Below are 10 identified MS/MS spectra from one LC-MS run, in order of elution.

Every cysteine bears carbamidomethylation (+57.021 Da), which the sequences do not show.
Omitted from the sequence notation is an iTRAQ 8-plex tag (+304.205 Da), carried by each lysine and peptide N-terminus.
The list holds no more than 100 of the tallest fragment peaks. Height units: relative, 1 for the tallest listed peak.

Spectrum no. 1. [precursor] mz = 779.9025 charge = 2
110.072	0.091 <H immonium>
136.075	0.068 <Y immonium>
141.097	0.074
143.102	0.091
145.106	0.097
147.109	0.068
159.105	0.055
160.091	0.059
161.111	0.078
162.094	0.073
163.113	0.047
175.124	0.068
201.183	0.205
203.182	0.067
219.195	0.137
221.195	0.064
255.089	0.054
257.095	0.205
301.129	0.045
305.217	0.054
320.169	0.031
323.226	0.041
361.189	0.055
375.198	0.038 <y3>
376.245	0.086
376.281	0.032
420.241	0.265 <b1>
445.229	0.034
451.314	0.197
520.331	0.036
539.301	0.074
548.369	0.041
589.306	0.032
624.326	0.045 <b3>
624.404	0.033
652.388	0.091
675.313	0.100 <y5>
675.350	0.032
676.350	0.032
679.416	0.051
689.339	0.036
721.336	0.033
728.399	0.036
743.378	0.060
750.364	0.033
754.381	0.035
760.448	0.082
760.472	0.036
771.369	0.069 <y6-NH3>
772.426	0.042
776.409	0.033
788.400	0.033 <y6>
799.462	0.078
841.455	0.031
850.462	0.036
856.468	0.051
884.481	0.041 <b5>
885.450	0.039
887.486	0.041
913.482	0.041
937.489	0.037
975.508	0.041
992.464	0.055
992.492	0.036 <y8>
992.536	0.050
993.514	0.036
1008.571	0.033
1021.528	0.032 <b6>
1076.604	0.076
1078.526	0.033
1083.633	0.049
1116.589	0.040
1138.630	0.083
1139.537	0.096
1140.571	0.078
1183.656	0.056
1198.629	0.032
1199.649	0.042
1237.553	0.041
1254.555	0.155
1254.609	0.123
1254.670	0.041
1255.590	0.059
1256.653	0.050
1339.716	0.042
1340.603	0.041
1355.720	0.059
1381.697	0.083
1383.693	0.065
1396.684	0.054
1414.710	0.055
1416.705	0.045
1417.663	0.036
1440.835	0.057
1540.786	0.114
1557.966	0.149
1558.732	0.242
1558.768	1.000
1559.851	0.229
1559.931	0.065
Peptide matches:
- DFGFIHYAER | fairly high
Error: +1.4 ppm | Share of listed intensity explained: 11% | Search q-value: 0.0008 | Order not shown by the fragments: A8-R10

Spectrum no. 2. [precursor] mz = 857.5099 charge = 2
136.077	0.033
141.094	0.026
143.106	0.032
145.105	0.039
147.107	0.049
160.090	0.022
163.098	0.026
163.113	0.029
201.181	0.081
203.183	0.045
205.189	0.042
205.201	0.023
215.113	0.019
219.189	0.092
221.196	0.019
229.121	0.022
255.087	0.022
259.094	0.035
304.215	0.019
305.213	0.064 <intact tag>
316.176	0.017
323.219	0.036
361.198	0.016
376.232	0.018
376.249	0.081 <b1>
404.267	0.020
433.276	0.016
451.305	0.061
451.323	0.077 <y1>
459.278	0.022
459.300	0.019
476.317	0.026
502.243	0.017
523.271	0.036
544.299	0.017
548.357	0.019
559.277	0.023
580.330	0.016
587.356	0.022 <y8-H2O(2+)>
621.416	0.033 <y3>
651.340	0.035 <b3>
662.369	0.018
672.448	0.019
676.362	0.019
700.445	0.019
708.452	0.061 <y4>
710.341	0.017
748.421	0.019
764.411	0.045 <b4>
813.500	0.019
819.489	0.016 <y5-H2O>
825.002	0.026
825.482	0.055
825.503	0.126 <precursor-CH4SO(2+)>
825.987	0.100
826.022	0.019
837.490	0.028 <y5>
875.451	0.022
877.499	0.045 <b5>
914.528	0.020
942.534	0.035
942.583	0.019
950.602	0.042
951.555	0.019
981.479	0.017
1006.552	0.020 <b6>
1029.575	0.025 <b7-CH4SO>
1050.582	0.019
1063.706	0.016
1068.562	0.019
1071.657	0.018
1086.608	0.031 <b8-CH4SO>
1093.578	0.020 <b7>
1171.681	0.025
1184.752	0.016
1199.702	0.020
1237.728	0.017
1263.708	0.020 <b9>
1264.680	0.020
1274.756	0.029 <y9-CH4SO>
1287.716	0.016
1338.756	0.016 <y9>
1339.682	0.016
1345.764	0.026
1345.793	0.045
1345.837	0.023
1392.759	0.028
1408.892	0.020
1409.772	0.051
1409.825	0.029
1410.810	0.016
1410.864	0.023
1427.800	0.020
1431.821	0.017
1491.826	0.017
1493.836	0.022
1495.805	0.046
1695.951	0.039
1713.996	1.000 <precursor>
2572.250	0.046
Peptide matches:
- AM[+15.9949]QLLESGLK | fairly high
Error: +5.6 ppm | Share of listed intensity explained: 45% | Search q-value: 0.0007 | Order not shown by the fragments: M2-Q3, G8-L9

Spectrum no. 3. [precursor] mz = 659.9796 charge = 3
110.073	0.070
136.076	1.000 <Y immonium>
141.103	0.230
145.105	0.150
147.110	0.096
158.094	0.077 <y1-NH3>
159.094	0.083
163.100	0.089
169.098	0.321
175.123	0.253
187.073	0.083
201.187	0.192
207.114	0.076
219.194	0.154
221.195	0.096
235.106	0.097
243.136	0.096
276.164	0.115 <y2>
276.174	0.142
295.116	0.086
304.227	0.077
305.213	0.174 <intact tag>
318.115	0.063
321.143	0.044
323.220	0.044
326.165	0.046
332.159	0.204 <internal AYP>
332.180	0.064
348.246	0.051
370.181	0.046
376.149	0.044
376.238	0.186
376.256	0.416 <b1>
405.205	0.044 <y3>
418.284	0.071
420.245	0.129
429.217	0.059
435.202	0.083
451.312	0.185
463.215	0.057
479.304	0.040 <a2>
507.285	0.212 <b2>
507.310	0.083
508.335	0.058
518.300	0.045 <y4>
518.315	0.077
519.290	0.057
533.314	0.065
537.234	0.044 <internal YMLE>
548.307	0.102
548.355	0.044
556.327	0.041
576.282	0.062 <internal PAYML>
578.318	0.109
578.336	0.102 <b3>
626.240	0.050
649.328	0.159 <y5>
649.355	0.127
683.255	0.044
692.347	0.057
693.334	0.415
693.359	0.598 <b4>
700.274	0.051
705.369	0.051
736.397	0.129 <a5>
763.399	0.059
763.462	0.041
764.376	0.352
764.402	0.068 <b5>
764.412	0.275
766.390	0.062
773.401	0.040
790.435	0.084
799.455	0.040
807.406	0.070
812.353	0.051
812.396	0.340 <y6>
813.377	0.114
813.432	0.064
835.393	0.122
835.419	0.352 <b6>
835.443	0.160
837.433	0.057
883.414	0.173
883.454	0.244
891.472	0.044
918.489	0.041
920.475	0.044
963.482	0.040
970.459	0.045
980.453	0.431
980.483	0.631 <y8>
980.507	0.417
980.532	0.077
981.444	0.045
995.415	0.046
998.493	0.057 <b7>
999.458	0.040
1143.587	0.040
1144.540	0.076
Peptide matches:
- AMADAAYPAYMLETR | high
Error: -23.9 ppm | Share of listed intensity explained: 37% | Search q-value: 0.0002 | Order not shown by the fragments: P8-A9, T14-R15

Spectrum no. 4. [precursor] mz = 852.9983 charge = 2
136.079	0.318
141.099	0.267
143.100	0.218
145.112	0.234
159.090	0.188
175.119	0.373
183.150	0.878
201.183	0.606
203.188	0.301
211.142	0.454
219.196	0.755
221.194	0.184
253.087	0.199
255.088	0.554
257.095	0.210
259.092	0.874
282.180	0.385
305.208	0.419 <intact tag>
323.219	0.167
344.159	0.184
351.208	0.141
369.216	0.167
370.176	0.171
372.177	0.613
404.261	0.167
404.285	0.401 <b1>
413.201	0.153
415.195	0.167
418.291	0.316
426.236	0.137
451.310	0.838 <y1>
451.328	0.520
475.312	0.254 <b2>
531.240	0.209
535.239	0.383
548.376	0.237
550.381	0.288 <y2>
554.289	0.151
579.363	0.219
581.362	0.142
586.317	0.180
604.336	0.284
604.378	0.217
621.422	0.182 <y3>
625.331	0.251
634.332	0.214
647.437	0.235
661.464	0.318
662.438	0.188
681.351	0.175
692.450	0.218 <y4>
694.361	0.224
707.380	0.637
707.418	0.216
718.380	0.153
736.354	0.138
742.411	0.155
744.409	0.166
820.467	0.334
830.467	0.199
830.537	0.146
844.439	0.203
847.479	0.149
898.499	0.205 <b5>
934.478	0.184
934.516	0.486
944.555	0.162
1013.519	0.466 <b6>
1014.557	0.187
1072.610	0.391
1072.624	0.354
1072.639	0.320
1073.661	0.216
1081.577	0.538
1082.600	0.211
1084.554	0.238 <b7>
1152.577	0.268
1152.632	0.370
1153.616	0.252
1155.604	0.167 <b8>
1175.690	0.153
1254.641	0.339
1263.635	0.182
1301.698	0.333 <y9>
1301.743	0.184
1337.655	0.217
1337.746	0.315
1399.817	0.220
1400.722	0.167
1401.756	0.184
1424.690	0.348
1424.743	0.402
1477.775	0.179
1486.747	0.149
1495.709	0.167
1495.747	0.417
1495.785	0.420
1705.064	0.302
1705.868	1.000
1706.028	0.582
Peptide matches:
- VAEFFDAAVK | fairly high
Error: +6.6 ppm | Share of listed intensity explained: 13% | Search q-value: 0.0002 | Order not shown by the fragments: E3-F5

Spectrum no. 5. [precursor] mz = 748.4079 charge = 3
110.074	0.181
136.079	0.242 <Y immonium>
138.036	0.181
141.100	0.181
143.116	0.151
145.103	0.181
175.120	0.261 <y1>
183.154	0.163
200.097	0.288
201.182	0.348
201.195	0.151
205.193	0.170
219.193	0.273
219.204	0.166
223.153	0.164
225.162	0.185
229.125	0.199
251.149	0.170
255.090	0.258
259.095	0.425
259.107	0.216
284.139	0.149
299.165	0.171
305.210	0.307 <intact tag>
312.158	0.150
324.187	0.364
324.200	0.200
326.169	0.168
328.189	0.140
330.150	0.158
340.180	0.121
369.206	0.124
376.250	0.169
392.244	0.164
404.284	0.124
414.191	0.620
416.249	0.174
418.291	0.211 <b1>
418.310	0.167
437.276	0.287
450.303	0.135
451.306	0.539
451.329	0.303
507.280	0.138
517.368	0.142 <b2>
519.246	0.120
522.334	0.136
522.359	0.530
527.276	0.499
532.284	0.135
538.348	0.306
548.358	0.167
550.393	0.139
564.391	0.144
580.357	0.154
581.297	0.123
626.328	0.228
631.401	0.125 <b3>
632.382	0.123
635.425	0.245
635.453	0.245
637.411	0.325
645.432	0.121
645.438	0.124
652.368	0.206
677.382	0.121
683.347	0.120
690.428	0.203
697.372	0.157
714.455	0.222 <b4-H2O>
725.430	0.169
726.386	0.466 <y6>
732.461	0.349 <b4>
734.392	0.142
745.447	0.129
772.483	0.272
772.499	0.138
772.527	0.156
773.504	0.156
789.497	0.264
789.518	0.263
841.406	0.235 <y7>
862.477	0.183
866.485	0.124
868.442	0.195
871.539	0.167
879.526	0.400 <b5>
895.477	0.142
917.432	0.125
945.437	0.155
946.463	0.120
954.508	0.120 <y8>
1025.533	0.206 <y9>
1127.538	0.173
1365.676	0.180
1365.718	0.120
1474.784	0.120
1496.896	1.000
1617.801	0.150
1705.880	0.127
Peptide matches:
- IVNTFPNQALDFYGALR | fairly high
Error: -1.5 ppm | Share of listed intensity explained: 15% | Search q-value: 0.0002 | Order not shown by the fragments: P6-Q8, F12-L16

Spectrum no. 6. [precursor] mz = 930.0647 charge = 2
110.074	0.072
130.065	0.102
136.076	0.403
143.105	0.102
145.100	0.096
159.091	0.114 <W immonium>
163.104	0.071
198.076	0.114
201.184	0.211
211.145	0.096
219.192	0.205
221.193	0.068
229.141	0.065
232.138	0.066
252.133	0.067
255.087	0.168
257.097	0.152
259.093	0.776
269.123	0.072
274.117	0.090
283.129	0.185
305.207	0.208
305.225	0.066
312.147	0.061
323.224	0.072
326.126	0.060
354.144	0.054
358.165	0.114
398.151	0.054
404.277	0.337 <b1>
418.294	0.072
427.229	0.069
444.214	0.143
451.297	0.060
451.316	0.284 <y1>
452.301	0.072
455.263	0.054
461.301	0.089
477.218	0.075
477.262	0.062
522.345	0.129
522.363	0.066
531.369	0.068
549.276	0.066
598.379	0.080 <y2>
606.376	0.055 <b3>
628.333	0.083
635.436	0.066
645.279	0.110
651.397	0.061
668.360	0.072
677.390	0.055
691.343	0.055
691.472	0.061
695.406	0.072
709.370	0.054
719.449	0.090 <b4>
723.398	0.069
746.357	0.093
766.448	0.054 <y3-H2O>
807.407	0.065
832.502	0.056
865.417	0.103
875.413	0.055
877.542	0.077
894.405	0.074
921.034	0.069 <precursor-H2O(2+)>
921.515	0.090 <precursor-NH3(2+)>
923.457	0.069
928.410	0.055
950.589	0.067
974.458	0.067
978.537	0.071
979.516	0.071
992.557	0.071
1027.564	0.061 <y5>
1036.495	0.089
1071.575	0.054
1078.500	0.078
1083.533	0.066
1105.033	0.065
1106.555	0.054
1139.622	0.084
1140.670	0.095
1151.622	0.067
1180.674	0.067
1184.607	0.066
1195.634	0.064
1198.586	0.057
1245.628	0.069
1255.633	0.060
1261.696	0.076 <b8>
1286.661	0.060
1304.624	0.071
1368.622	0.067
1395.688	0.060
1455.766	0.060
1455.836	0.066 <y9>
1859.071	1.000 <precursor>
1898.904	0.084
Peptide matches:
- VTTLLENWFK | fairly high
Error: +18.0 ppm | Share of listed intensity explained: 23% | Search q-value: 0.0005 | Order not shown by the fragments: E6-W8

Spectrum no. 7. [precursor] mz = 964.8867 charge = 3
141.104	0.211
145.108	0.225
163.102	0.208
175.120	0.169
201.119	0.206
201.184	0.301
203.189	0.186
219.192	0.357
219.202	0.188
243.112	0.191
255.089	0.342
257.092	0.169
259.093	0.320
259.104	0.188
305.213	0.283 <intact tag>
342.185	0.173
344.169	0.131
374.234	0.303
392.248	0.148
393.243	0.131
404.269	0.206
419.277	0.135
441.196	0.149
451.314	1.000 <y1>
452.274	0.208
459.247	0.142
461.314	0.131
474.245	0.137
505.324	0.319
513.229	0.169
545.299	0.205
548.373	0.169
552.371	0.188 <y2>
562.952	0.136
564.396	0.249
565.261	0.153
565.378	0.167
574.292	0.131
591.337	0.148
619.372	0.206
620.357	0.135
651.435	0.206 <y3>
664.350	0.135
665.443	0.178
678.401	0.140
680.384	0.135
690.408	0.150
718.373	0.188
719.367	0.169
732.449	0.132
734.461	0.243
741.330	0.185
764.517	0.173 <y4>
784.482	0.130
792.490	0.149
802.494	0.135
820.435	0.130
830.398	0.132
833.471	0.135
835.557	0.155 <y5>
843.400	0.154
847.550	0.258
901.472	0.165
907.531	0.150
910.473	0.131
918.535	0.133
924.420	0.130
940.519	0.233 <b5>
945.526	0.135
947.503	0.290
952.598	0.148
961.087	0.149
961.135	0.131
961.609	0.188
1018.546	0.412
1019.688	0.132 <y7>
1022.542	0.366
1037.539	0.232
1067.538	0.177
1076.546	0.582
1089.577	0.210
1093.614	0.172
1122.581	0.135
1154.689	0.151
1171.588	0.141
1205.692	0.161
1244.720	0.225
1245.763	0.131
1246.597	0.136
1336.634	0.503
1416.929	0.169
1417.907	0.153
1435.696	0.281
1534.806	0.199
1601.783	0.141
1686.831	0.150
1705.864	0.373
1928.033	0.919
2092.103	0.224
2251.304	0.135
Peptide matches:
- VFNQFTEQFSVNQLAALVTK | fairly high
Error: +13.0 ppm | Share of listed intensity explained: 11% | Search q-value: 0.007 | Order not shown by the fragments: V1-F5, T6-Q13, L14-A15

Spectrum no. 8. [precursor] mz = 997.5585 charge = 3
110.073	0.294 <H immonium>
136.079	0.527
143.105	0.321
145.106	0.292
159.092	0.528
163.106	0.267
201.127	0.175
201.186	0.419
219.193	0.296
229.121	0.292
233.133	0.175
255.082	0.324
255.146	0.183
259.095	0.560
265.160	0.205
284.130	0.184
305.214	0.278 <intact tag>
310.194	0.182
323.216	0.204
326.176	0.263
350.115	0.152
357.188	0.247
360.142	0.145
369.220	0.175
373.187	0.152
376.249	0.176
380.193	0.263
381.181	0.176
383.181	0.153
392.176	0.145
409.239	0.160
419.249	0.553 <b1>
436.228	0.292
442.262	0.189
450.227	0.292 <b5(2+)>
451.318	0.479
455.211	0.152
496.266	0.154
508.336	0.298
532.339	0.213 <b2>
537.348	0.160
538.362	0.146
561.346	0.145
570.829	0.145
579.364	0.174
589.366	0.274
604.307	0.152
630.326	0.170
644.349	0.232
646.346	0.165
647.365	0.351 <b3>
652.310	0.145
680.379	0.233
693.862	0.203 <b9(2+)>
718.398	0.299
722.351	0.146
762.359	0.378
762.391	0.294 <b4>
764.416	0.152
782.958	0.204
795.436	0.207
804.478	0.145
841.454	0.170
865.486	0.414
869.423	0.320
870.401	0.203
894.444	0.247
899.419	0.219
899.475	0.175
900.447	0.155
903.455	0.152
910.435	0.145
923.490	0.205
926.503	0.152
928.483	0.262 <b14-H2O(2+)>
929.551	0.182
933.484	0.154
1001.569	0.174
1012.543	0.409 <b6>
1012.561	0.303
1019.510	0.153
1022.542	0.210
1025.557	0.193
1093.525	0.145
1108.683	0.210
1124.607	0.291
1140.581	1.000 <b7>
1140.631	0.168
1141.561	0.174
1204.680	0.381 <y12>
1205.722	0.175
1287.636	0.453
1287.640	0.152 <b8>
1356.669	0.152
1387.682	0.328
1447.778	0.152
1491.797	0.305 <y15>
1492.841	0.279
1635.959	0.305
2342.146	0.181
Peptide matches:
- NIDDHLQFVLGTESGMITSIVAAVR | fairly high
Error: +23.0 ppm | Share of listed intensity explained: 20% | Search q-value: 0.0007 | Order not shown by the fragments: G11-E13, S14-R25

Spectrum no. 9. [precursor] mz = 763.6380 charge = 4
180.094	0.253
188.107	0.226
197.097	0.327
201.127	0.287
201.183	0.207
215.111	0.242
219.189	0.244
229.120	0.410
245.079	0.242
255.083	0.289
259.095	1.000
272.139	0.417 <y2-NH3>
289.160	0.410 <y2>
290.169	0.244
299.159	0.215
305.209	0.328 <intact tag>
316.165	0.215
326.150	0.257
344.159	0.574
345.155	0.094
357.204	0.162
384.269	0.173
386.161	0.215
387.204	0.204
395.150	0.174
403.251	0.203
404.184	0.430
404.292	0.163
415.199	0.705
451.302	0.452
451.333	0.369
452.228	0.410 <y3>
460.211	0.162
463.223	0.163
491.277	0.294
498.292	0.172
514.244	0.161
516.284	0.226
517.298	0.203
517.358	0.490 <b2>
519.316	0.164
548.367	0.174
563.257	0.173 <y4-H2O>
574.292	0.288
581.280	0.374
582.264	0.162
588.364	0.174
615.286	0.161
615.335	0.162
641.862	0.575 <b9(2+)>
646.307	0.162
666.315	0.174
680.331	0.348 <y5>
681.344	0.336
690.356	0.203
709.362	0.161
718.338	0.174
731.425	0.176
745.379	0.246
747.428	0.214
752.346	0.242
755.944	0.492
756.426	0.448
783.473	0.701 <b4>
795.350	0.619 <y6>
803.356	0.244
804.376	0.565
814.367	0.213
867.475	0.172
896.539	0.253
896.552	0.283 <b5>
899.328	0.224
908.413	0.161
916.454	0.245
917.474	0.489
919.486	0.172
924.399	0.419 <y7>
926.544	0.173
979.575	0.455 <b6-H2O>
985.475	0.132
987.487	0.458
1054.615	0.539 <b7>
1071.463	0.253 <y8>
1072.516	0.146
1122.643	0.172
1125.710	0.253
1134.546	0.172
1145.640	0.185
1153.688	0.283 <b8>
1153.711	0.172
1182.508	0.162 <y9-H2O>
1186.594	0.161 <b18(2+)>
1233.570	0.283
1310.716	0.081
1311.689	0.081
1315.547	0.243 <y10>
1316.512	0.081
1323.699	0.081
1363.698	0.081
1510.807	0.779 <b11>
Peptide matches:
- VLHEITGVELDILDEFEDVEYNR | high
Error: -5.3 ppm | Share of listed intensity explained: 29% | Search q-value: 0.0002 | Order not shown by the fragments: V1-L2, H3-E4, T6-G7, L10-D11, D14-E15, V19-E20, N22-R23

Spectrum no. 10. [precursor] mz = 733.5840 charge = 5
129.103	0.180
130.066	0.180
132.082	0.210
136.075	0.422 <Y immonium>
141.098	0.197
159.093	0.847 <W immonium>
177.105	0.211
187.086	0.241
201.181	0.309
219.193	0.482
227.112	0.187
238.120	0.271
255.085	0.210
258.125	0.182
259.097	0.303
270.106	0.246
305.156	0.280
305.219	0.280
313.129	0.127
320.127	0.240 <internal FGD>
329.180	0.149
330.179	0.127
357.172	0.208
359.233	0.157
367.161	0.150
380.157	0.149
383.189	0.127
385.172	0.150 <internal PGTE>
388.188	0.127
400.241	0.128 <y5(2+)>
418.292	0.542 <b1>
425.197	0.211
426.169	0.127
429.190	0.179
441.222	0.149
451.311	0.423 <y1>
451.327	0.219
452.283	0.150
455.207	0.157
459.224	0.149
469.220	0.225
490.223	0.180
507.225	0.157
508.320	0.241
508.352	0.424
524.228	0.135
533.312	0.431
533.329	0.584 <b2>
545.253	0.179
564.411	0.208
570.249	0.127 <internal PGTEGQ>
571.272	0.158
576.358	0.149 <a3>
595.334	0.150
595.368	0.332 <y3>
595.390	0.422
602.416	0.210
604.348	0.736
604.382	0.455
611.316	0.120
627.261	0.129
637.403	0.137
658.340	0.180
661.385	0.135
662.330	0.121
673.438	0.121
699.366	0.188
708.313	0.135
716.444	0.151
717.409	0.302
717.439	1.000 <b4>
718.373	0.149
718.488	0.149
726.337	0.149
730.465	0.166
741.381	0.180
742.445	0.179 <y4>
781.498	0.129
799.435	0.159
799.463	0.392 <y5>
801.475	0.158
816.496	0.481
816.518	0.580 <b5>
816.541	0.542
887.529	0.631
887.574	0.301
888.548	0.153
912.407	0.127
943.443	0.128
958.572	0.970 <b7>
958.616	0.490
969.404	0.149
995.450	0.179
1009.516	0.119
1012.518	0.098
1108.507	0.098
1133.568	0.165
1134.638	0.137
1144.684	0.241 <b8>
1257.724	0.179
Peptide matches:
- IDALVAAWLPGTEGQGVADTLFGDYGFSGK | fairly high
Error: -6.7 ppm | Share of listed intensity explained: 29% | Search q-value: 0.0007 | Order not shown by the fragments: A3-L4, L9-Y25, S28-G29

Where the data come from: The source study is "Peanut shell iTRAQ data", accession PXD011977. The sample was prepared from Arachis hypogaea. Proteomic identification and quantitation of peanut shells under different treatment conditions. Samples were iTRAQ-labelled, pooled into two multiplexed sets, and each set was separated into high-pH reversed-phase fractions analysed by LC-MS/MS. Sample details: run type: fraction series; material: shell; extract: high-pH reversed-phase peptide fraction; itraq channels: mixed treatment conditions. Proteolysis was carried out with trypsin. Tandem mass spectra were obtained on TripleTOF 5600.